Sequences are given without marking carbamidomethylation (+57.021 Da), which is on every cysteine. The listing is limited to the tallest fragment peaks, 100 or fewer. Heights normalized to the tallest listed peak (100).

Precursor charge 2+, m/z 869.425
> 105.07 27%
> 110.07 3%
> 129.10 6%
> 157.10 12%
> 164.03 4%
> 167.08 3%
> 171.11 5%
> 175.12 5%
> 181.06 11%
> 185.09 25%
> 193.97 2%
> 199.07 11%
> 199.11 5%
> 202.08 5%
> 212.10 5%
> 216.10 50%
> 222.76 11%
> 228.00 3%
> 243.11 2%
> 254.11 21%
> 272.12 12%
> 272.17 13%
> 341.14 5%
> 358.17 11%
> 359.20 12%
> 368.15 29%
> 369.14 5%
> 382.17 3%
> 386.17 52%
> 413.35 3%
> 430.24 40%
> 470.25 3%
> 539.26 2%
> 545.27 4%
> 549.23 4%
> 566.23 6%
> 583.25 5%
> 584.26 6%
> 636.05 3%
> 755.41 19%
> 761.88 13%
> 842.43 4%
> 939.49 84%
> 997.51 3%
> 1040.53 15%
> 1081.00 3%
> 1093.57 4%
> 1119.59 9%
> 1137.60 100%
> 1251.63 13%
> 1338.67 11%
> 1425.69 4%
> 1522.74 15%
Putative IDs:
1. SQPSSNPTPSPLDASPR (secure)
Modified residues: none; Calculated monoisotopic mass: 1736.8329 Da; Protein: 1-phosphatidylinositol 4,5-bisphosphate phosphodiesterase beta-3 (PLCB3, Q01970); Position in protein: 902-918; Taxon: Homo sapiens; Observed mass: 1736.835 Da; Order not fixed by the main ion series: S1-Q2, P11-L12
Explained peaks:
int. PS-CO	157.10
int. PS-H2O	167.08
int. PT-CO	171.11
y1	175.12
int. PS	185.09
b2-NH3	199.07
int. PT	199.11
int. SN	202.08
int. NP	212.10
b2	216.10
int. PSS-H2O	254.11
int. PSS	272.12
y2	272.17
y3	359.20
b4-H2O	382.17
int. PSSN	386.17
y4	430.24
y9(2+)	470.25
y5	545.27
b6-H2O	583.25
int. PSSNPT	584.26
y7	755.41
y15(2+)	761.88
y8	842.43
y9	939.49
y10	1040.53
y11-H2O	1119.59
y11	1137.60
y12	1251.63
y13	1338.67
y14	1425.69
y15	1522.74

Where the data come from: The sample is from Homo sapiens. Fragment ions were generated by HCD.